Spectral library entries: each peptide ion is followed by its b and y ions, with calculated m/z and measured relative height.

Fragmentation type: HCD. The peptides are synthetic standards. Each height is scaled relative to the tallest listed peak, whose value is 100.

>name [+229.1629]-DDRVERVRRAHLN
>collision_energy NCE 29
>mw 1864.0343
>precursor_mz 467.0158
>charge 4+
# Product m/z	norm. int.	label
133.06	4	y1
246.14	2	y2
308.67	5	b3^2
345.20	100	b1
383.20	1	y3
433.26	1	y7^2
454.24	19	y4
460.22	13	b2
469.28	31	y11^3
471.27	2	b9^3
494.95	1	b10^3
507.62	81	y12^3
511.31	3	y8^2
540.64	3	b11^3
550.31	1	b7^2
578.33	1	b12^3
625.37	2	y10^2

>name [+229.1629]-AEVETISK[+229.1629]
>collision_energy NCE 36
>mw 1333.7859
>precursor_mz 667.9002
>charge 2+
# Product m/z	norm. int.	label
301.21	50	b1
376.28	65	y1
430.25	100	b2
463.31	65	y2
529.32	49	b3
576.39	52	y3
658.36	70	b4
677.44	52	y4
759.41	59	b5
806.48	54	y5
872.49	48	b6
905.55	57	y6
959.52	33	b7
1034.59	49	y7

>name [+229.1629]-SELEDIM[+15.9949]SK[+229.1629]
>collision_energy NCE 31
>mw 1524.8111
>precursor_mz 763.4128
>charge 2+
# Product m/z	norm. int.	label
317.20	18	b1
376.28	20	y1
446.24	37	b2
463.31	24	y2
559.33	20	b3
610.34	16	y3
688.37	37	b4
723.43	53	y4
803.40	100	b5
838.45	18	y5
916.48	26	b6
967.50	12	y6
1063.52	8	b7
1080.58	15	y7
1150.55	5	b8
1209.62	6	y8

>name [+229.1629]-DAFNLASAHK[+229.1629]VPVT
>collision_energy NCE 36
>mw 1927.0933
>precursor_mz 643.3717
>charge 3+
# Product m/z	norm. int.	label
110.07	50	imm. H
120.07	7	y1
219.13	4	y2
316.19	23	y3
345.20	9	b1
415.26	8	y4
416.23	18	b2
455.29	8	y6^2
534.32	5	y8^2
563.30	22	b3
578.80	29	b9^2
677.35	100	b4
757.43	31	b10^2
772.51	16	y5
790.43	31	b5
806.96	11	b11^2
855.49	5	b12^2
861.47	22	b6
909.57	9	y6
948.50	16	b7
1019.54	21	b8
1067.64	5	y8

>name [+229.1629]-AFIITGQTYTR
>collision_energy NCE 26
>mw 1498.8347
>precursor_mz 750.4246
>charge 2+
# Product m/z	norm. int.	label
175.12	51	y1
276.17	7	y2
301.21	100	b1
439.23	8	y3
448.28	88	b2
540.28	8	y4
561.36	96	b3
668.34	7	y5
674.44	65	b4
725.36	33	y6
775.49	37	b5
826.41	65	y7
832.51	11	b6
939.49	85	y8
960.57	25	b7
1052.57	54	y9
1061.62	26	b8
1199.64	80	y10
1224.68	7	b9
1325.73	23	b10

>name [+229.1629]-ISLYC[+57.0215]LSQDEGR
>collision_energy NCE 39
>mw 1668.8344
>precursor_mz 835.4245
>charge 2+
# Product m/z	norm. int.	label
175.12	26	y1
232.14	52	y2
343.25	47	b1
361.18	100	y3
430.29	47	b2
476.21	8	y4
543.37	35	b3
604.27	5	y5
691.30	12	y6
706.43	29	b4
804.38	8	y7
866.46	28	b5
964.42	10	y8
979.55	8	b6
1066.58	5	b7
1127.48	12	y9
1194.64	2	b8
1240.56	5	y10
1309.67	7	b9
1327.59	17	y11
1438.71	1	b10
1495.73	2	b11

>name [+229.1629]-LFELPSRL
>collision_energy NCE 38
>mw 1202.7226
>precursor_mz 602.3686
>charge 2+
# Product m/z	norm. int.	label
132.10	6	y1
288.20	4	y2
343.25	47	b1
472.29	36	y4
490.32	16	b2
536.82	34	b7^2
585.37	44	y5
619.37	100	b3
714.41	12	y6
732.45	78	b4
861.48	47	y7
916.53	8	b6

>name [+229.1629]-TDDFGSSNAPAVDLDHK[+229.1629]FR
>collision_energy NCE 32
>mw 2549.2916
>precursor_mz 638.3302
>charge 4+
# Product m/z	norm. int.	label
175.12	2	y1
408.76	18	y4^2
446.24	2	b2
466.27	1	y5^2
476.27	28	y10^3
499.95	1	y11^3
522.81	11	y6^2
561.27	24	b3
580.32	8	y7^2
629.86	14	y8^2
665.38	18	y9^2
708.34	9	b4
713.90	100	y10^2
749.42	9	y11^2
765.36	15	b5
806.44	6	y12^2
816.50	3	y4
849.96	2	y13^2
852.39	6	b6
939.43	4	b7
1053.47	3	b8
1124.51	3	b9

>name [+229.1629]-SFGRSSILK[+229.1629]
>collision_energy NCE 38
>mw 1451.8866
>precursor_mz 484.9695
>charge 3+
# Product m/z	norm. int.	label
245.18	5	y2^2
317.20	11	b1
339.20	35	b4^2
376.28	80	y1
382.72	7	b5^2
426.23	10	b6^2
464.27	12	b2
482.77	9	b7^2
489.36	100	y2
495.32	5	y7^2
521.29	14	b3
539.32	20	b8^2
568.85	13	y8^2
602.44	16	y3
689.48	17	y4
776.51	22	y5
964.54	4	b7

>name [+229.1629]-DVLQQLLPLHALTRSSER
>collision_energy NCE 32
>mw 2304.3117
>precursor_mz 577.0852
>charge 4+
# Product m/z	norm. int.	label
175.12	3	y1
352.86	1	y9^3
422.90	10	y11^3
444.27	11	b2
460.25	1	y8^2
460.60	3	y12^3
528.78	6	y9^2
557.35	19	b3
585.32	3	y10^2
633.85	100	y11^2
685.41	11	b4
690.39	23	y12^2
746.93	12	y13^2
810.96	8	y14^2
813.47	15	b5
926.55	6	b6
1039.63	1	b7

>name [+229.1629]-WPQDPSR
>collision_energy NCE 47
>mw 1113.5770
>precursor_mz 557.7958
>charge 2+
# Product m/z	norm. int.	label
175.12	44	y1
262.15	3	y2
359.20	100	y3
416.25	29	b1
641.36	3	b3
699.34	8	y6
756.39	9	b4

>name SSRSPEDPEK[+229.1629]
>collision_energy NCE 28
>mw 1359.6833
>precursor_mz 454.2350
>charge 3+
# Product m/z	norm. int.	label
175.07	2	b2
258.13	4	b5^2
301.69	100	y3^2
322.65	5	b6^2
331.17	3	b3
359.20	11	y4^2
376.28	38	y1
380.17	15	b7^2
418.20	4	b4
428.69	4	b8^2
505.32	26	y2
602.37	36	y3
644.30	19	b6
717.40	3	y4
759.33	50	b7

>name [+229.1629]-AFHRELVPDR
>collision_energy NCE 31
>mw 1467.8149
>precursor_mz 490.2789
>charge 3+
# Product m/z	norm. int.	label
175.12	76	y1
293.17	3	b3^2
301.21	4	b1
371.22	9	b4^2
387.20	11	y3
435.74	7	b5^2
442.75	3	y7^2
448.28	9	b2
486.27	6	y4
492.28	14	b6^2
511.28	2	y8^2
541.82	36	b7^2
584.81	3	y9^2
585.33	6	b3
590.35	3	b8^2
599.35	13	y5
647.86	100	b9^2
728.39	14	y6